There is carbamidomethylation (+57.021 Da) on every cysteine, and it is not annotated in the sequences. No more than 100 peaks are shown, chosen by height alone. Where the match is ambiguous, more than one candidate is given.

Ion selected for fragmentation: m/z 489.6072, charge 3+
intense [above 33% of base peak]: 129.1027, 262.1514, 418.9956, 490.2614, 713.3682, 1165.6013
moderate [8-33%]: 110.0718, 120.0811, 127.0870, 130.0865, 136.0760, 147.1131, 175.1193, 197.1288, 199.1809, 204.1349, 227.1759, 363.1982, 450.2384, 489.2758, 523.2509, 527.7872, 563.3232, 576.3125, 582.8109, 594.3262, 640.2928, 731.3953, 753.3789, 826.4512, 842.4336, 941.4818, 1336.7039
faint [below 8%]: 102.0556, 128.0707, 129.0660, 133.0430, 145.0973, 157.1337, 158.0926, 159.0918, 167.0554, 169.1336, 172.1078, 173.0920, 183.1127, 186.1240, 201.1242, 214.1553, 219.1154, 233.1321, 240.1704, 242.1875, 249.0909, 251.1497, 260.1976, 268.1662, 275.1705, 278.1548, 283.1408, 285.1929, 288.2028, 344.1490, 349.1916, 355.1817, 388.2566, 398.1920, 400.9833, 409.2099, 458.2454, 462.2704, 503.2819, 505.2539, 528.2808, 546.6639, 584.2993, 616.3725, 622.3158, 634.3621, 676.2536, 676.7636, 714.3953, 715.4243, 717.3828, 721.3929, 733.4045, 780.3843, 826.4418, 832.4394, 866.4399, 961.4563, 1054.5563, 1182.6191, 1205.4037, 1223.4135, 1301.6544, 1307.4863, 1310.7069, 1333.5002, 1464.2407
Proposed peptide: LK[Carbamyl]QLDLHNVSTR, 90%
Monoisotopic mass: 1465.8001 Da
Mass error: -0.2 ppm
Taxon: Enterobacter cloacae
Neutral mass: 1465.800 Da
Labelled peaks: 175.1193 is y1, 363.1982 is y3, 462.2704 is y4, 576.3125 is y5, 713.3682 is y6, 826.4512 is y7, 941.4818 is y8, 1054.5563 is y9, 527.7872 is y9++, 1182.6191 is y10, 285.1929 is b2, 503.2819 is b8++, 158.0926 is y1-NH3, 1165.6013 is y10-NH3, 582.8109 is y10-H2O++, 1336.7039 is y11-NH3, 268.1662 is b2-NH3, 528.2808 is int(K[Carbamyl]QLD), 110.0718 is H immonium

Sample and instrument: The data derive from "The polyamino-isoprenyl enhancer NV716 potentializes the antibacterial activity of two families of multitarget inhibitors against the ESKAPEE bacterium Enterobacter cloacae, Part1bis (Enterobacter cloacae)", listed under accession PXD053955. The analysed material came from Enterobacter cloacae. Conditions of this sample: strain: ATCC 23355; material: cell lysate; extract: streptavidin enrichment of click-labelled proteins. Proteolytic enzyme: trypsin. The instrument used was Q Exactive Plus. The peak lists were processed by MaxQuant, which moves fragments of known charge to their 1+ m/z.